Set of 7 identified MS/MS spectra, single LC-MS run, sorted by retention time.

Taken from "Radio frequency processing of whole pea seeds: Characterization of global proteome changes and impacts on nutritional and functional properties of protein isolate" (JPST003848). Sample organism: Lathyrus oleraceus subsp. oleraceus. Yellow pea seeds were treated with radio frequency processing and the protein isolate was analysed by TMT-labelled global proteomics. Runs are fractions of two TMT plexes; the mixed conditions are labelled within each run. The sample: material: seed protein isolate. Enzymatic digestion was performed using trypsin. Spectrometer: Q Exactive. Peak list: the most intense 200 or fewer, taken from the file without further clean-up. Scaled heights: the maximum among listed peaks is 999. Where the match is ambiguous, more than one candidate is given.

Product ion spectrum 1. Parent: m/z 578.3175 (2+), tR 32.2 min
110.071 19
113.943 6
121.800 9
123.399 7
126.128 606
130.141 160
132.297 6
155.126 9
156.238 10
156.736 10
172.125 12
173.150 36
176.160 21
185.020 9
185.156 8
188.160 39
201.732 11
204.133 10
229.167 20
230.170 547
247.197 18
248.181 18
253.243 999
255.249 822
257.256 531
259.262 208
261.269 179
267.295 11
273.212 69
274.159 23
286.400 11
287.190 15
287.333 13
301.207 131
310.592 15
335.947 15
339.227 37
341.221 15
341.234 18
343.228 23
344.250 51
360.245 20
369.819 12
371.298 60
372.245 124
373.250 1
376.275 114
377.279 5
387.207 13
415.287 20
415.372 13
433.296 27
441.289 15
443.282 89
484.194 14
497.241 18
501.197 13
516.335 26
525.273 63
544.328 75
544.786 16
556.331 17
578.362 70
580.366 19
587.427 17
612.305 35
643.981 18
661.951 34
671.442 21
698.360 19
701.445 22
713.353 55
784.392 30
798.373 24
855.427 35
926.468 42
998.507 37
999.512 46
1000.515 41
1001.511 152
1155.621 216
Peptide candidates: {"[+229.1629]-AAATSC[+45.9877]K[+229.1629]": 0.90}
Species: Pisum sativum
Ion assignments:
m/z 126.128: reporter
m/z 130.141: reporter
m/z 230.170: whole tag
m/z 273.212: a1
m/z 301.207: b1
m/z 344.250: a2
m/z 372.245: b2
m/z 373.250: b2 M+1
m/z 376.275: y1
m/z 377.279: y1 M+1
m/z 415.287: a3
m/z 443.282: b3
m/z 516.335: a4
m/z 525.273: y2
m/z 544.328: b4
m/z 612.305: y3
m/z 713.353: y4
m/z 784.392: y5
m/z 855.427: y6
m/z 1155.621: precursor

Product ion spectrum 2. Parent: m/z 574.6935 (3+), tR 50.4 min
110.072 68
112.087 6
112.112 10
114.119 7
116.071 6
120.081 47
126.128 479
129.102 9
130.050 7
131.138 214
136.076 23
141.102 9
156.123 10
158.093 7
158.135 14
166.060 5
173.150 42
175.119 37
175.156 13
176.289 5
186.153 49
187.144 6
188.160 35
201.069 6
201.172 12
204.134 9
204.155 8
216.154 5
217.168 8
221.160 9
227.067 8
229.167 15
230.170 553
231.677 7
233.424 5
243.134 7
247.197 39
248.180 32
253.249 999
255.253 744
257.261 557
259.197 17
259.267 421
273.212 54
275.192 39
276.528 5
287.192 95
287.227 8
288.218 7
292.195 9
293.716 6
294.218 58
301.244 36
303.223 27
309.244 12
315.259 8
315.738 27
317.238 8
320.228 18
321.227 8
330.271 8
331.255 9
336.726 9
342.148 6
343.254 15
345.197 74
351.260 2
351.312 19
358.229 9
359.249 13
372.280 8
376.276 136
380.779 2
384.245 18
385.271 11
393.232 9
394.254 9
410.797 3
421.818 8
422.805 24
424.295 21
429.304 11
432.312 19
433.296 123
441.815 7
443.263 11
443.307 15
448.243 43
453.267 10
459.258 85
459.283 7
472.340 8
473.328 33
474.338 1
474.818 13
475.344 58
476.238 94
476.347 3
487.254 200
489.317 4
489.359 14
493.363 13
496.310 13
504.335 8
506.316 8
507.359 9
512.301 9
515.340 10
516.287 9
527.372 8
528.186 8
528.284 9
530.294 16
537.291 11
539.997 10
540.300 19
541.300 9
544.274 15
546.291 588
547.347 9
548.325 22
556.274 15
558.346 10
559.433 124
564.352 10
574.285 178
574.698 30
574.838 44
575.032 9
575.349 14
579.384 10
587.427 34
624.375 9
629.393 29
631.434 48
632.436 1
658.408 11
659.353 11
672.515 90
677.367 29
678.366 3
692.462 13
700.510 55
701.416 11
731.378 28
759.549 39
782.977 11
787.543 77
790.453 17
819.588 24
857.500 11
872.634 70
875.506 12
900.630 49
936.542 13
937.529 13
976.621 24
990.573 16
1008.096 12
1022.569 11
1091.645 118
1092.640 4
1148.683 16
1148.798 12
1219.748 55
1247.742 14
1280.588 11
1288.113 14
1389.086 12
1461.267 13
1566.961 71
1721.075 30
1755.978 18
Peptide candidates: {"[TMT6plex]-K[TMT6plex]LFEDGVVK[TMT6plex]": 0.90}
Precursor error: -6.3 ppm
Share of listed intensity explained: 26%
Species: Pisum sativum
Ion assignments:
m/z 120.081: F immonium
m/z 126.128: reporter
m/z 131.138: reporter
m/z 230.170: whole tag
m/z 294.218: b1^2
m/z 359.249: y1-NH3
m/z 376.276: y1
m/z 424.295: b3^2
m/z 475.344: y2
m/z 476.347: y2 M+1
m/z 559.433: a1
m/z 574.698: precursor^3
m/z 575.032: precursor^3 M+1
m/z 587.427: b1
m/z 624.375: b7^2
m/z 631.434: y4
m/z 632.436: y4 M+1
m/z 672.515: a2
m/z 700.510: b2
m/z 819.588: a3
m/z 857.500: y6-H2O
m/z 875.506: y6
m/z 976.621: b4
m/z 1022.569: y7
m/z 1091.645: b5
m/z 1092.640: b5 M+1
m/z 1148.683: b6
m/z 1219.748: a7
m/z 1247.742: b7

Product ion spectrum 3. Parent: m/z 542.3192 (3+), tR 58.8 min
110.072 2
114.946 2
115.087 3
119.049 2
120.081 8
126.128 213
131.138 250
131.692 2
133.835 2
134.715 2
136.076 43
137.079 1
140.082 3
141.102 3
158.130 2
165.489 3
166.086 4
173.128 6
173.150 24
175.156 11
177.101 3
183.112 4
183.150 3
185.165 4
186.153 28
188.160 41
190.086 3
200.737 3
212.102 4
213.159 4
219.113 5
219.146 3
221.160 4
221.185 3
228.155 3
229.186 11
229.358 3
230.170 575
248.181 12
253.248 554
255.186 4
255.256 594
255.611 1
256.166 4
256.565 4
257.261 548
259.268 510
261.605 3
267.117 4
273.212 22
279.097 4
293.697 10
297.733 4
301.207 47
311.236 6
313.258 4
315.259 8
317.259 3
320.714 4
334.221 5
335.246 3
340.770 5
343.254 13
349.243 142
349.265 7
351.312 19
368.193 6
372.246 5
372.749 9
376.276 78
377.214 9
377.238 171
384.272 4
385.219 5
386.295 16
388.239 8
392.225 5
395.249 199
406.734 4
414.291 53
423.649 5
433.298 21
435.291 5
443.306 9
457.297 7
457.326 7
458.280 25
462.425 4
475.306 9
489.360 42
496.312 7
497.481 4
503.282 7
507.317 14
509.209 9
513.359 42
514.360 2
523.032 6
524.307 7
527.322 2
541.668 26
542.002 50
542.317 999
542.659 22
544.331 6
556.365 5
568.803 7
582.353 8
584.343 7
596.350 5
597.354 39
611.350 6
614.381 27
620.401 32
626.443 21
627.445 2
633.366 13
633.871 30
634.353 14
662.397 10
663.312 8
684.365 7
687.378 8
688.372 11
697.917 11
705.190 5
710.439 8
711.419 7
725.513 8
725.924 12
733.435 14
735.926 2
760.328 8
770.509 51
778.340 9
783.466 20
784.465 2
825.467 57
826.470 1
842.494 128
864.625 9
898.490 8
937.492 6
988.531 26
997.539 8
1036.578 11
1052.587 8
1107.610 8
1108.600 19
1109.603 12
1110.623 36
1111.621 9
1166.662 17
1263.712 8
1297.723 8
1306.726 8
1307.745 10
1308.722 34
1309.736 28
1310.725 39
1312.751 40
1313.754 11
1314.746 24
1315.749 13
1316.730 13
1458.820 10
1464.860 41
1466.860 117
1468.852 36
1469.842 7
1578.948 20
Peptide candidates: {"[TMT6plex]-IDRLDYMLK[TMT6plex]": 0.90}
Precursor error: -4.1 ppm
Share of listed intensity explained: 37%
Species: Pisum sativum
Ion assignments:
m/z 126.128: reporter
m/z 131.138: reporter
m/z 136.076: Y immonium
m/z 137.079: Y immonium M+1
m/z 230.170: whole tag
m/z 315.259: a1
m/z 343.254: b1
m/z 376.276: y1
m/z 458.280: b2
m/z 489.360: y2
m/z 503.282: b6^2
m/z 542.317: precursor^3
m/z 568.803: b7^2
m/z 584.343: y7^2
m/z 597.354: b3-NH3
m/z 614.381: b3
m/z 620.401: y3
m/z 710.439: b4-NH3
m/z 783.466: y4
m/z 784.465: y4 M+1
m/z 825.467: b5-NH3
m/z 826.470: b5-NH3 M+1
m/z 842.494: b5
m/z 898.490: y5
m/z 988.531: b6-NH3

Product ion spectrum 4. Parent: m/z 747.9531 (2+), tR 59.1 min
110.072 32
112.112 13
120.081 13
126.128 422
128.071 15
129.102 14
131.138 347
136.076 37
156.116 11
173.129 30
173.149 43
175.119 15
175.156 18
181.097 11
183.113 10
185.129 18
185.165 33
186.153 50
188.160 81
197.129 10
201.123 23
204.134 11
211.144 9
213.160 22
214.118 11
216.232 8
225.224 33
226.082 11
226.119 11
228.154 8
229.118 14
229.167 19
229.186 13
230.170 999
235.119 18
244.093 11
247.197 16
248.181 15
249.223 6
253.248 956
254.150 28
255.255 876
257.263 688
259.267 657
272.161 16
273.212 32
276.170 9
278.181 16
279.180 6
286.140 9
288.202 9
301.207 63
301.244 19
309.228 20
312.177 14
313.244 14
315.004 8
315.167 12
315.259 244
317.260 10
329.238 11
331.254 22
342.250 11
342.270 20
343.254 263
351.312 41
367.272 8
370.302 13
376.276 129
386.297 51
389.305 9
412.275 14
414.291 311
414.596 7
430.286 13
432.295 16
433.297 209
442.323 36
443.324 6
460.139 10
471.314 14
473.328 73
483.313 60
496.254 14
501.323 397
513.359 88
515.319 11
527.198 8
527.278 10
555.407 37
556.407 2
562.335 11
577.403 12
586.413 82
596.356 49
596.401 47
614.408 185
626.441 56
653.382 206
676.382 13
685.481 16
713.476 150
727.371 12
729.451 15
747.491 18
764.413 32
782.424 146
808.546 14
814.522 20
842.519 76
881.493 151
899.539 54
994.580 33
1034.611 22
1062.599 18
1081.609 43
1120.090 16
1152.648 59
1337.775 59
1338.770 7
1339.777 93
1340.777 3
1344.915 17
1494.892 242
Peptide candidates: {"[TMT6plex]-IASIVEGYGK[TMT6plex]": 0.99}
Precursor error: +3.8 ppm
Share of listed intensity explained: 52%
Species: Pisum sativum
Ion assignments:
m/z 126.128: reporter
m/z 131.138: reporter
m/z 136.076: Y immonium
m/z 230.170: whole tag
m/z 254.150: ASI-H2O internal
m/z 272.161: ASI internal
m/z 286.140: VEG internal
m/z 315.259: a1
m/z 343.254: b1
m/z 376.276: y1
m/z 386.297: a2
m/z 414.291: b2
m/z 433.297: y2
m/z 473.328: a3
m/z 483.313: b3-H2O
m/z 501.323: b3
m/z 586.413: a4
m/z 596.356: y3
m/z 596.401: b4-H2O
m/z 614.408: b4
m/z 653.382: y4
m/z 685.481: a5
m/z 713.476: b5
m/z 764.413: y5-H2O
m/z 782.424: y5
m/z 814.522: a6
m/z 842.519: b6
m/z 881.493: y6
m/z 899.539: b7
m/z 994.580: y7
m/z 1034.611: a8
m/z 1062.599: b8
m/z 1081.609: y8
m/z 1152.648: y9
m/z 1494.892: precursor

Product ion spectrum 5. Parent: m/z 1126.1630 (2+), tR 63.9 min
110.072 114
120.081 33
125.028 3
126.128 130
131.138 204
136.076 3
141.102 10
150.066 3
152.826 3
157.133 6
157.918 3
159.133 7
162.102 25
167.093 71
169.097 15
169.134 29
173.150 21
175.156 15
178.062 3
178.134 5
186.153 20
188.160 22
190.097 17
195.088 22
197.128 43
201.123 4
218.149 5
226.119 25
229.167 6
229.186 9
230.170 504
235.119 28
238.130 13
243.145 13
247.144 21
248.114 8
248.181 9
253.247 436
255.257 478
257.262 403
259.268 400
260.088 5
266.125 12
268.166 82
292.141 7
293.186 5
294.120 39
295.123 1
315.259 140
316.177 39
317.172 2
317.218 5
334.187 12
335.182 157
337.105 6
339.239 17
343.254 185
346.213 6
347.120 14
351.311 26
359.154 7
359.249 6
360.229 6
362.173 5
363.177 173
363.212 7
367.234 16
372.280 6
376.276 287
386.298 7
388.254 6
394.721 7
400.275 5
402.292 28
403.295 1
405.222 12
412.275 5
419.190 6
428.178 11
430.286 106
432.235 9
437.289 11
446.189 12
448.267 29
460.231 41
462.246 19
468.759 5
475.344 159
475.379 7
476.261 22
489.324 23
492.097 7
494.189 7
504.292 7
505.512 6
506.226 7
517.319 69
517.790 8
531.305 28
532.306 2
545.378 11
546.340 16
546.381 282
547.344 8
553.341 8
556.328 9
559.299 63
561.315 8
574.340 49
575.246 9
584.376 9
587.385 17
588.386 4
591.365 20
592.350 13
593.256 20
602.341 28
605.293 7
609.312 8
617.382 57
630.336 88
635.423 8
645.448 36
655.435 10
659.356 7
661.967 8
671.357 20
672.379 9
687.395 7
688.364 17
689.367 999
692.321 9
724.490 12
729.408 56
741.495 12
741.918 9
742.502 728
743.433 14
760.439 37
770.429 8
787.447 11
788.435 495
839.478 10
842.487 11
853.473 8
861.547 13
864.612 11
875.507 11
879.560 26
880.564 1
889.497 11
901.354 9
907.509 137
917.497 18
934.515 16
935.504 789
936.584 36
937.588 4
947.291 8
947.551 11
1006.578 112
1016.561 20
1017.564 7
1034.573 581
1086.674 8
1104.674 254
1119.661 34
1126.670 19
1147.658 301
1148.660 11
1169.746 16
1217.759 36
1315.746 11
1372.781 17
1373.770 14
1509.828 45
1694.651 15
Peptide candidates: {"[TMT6plex]-LSSGDVFVIPAGHPVAVK[TMT6plex]": 0.99}
Precursor error: -1.2 ppm
Share of listed intensity explained: 71%
Ion assignments:
m/z 110.072: H immonium
m/z 120.081: F immonium
m/z 126.128: reporter
m/z 131.138: reporter
m/z 141.102: PA-CO internal
m/z 167.093: GH-CO internal
m/z 169.097: PA internal
m/z 169.134: PV-CO internal
m/z 195.088: GH internal
m/z 197.128: PV internal
m/z 226.119: PAG internal
m/z 230.170: whole tag
m/z 235.119: HP internal
m/z 247.144: VF internal
m/z 260.088: SGD internal
m/z 266.125: AGH internal
m/z 268.166: PVA internal
m/z 292.141: GHP internal
m/z 315.259: a1
m/z 334.187: HPV internal
m/z 343.254: b1
m/z 346.213: VFV internal
m/z 347.120: SSGD internal
m/z 359.154: SGDV internal
m/z 359.249: y1-NH3
m/z 360.229: FVI internal
m/z 362.173: DVF internal
m/z 363.177: PAGH internal
m/z 367.234: PVAV internal
m/z 376.276: y1
m/z 402.292: a2
m/z 403.295: a2 M+1
m/z 405.222: HPVA internal
m/z 412.275: b2-H2O
m/z 419.190: GDVF internal
m/z 430.286: b2
m/z 460.231: PAGHP internal
m/z 475.344: y2
m/z 489.324: a3
m/z 517.319: b3
m/z 546.381: y3
m/z 556.328: b4-H2O
m/z 559.299: PAGHPV internal
m/z 574.340: b4
m/z 645.448: y4
m/z 671.357: b5-H2O
m/z 689.367: b5
m/z 742.502: y5
m/z 760.439: a6
m/z 770.429: b6-H2O
m/z 788.435: b6
m/z 853.473: b15^2
m/z 879.560: y6
m/z 880.564: y6 M+1
m/z 907.509: a7
m/z 917.497: b7-H2O
m/z 935.504: b7
m/z 936.584: y7
m/z 937.588: y7 M+1
m/z 1006.578: a8
m/z 1016.561: b8-H2O
m/z 1017.564: b8-H2O M+1
m/z 1034.573: b8
m/z 1104.674: y9
m/z 1119.661: a9
m/z 1147.658: b9
m/z 1148.660: b9 M+1
m/z 1217.759: y10
m/z 1315.746: b11
m/z 1509.828: b13

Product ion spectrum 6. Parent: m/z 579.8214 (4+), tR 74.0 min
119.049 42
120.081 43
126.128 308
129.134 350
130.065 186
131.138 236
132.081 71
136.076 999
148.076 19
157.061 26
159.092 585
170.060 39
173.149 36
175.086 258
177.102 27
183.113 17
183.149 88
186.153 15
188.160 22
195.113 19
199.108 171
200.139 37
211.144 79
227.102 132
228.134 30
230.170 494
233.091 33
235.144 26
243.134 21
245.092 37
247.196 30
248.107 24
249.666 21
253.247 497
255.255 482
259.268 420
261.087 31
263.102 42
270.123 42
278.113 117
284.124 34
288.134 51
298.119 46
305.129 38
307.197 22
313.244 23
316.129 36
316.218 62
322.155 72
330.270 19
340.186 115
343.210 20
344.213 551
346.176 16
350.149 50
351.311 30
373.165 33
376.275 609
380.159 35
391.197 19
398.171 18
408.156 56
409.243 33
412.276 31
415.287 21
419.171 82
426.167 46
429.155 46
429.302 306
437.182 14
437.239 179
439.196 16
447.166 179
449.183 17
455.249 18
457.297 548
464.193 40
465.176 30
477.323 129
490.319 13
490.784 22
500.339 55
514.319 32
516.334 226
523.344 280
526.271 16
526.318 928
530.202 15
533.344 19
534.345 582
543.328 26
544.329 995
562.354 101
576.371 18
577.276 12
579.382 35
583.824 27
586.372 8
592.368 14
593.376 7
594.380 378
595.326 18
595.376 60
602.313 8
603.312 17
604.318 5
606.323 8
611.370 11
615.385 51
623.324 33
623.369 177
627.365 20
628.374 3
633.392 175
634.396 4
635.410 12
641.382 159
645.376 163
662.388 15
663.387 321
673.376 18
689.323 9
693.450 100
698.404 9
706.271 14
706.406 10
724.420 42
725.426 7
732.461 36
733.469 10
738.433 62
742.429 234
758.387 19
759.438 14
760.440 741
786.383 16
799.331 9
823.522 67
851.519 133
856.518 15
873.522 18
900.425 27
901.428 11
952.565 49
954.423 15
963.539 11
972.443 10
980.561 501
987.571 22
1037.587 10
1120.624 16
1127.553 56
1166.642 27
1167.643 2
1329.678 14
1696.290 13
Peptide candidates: {"[TMT6plex]-NISPPLEWYNLPEGTK[TMT6plex]": 0.99}
Precursor error: -0.1 ppm
Share of listed intensity explained: 69%
Species: Pisum sativum
Ion assignments:
m/z 126.128: reporter
m/z 129.134: reporter
m/z 131.138: reporter
m/z 136.076: Y immonium
m/z 159.092: W immonium
m/z 183.149: PL-CO internal
m/z 195.113: PP internal
m/z 199.108: PE-CO internal
m/z 200.139: NL-CO internal
m/z 211.144: PL internal
m/z 227.102: PE internal
m/z 228.134: NL internal
m/z 230.170: whole tag
m/z 243.134: LE internal
m/z 278.113: YN internal
m/z 284.124: PEG internal
m/z 288.134: EW-CO internal
m/z 298.119: EW-H2O internal
m/z 316.129: EW internal
m/z 316.218: a1
m/z 322.155: WY-CO internal
m/z 340.186: PLE internal
m/z 344.213: b1
m/z 350.149: WY internal
m/z 376.275: y1
m/z 391.197: YNL internal
m/z 429.302: a2
m/z 437.239: PPLE internal
m/z 457.297: b2
m/z 464.193: WYN internal
m/z 477.323: y2
m/z 516.334: a3
m/z 526.318: b3-H2O
m/z 534.345: y3
m/z 544.329: b3
m/z 577.276: WYNL internal
m/z 623.369: b4-H2O
m/z 641.382: b4
m/z 645.376: y4-H2O
m/z 663.387: y4
m/z 738.433: b5
m/z 742.429: y5-H2O
m/z 760.440: y5
m/z 786.383: PPLEWY internal
m/z 823.522: a6
m/z 851.519: b6
m/z 873.522: y6
m/z 952.565: a7
m/z 963.539: b7-NH3
m/z 980.561: b7
m/z 987.571: y7
m/z 1166.642: b8
m/z 1167.643: b8 M+1

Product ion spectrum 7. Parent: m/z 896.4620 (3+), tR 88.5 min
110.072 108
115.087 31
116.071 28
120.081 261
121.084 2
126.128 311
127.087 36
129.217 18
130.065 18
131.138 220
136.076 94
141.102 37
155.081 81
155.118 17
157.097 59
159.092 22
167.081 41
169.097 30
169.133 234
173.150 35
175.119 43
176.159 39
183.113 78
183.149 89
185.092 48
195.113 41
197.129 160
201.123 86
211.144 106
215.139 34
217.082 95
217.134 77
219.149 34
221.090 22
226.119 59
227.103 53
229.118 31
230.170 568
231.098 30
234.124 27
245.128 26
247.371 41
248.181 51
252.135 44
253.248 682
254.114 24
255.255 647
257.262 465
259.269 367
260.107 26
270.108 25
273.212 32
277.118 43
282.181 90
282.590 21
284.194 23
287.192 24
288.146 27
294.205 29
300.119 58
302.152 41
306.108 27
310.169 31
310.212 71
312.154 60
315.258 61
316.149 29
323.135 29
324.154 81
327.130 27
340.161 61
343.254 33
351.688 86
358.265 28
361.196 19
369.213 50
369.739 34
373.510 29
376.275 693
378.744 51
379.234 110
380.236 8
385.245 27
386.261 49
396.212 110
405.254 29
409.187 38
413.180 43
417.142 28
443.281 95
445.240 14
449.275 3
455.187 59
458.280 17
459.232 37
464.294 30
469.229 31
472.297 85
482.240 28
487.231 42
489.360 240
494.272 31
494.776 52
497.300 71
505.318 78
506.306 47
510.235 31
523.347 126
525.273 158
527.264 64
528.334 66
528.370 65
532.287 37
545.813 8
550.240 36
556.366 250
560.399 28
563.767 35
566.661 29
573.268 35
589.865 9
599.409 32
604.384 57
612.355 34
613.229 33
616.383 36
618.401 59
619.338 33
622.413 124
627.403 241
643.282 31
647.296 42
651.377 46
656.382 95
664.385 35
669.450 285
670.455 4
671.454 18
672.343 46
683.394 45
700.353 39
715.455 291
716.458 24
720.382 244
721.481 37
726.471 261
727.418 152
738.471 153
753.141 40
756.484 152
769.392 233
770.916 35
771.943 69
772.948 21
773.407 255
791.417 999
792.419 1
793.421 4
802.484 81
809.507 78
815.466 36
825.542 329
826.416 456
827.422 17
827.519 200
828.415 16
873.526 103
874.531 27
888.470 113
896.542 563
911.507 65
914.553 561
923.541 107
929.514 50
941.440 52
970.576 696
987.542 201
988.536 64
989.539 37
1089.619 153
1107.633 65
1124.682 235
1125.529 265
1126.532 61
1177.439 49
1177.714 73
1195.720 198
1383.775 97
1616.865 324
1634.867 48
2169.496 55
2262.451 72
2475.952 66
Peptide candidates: {"[+229.1629]-IEM[+15.9949]TAPVLSEVFPSDGPFC[+45.9877]K[+229.1629]": 0.90}
Species: Pisum sativum
Ion assignments:
m/z 120.081: F immonium
m/z 121.084: F immonium M+1
m/z 126.128: reporter
m/z 131.138: reporter
m/z 230.170: whole tag
m/z 270.108: DGP internal
m/z 300.119: PSD internal
m/z 302.152: GPF internal
m/z 310.212: PVL internal
m/z 315.258: a1
m/z 316.149: SEV internal
m/z 343.254: b1
m/z 358.265: y1-H2O
m/z 369.213: TAPV internal
m/z 376.275: y1
m/z 472.297: b2
m/z 525.273: y2
m/z 619.338: b3
m/z 656.382: b4-CH4SO
m/z 672.343: y3
m/z 720.382: b4
m/z 727.418: b5-CH4SO
m/z 769.392: y4
m/z 773.407: b5-H2O
m/z 791.417: b5
m/z 792.419: b5 M+1
m/z 826.416: y5
m/z 827.422: y5 M+1
m/z 888.470: b6
m/z 923.541: b7-CH4SO
m/z 941.440: y6
m/z 987.542: b7
m/z 1125.529: y8
m/z 1126.532: y8 M+1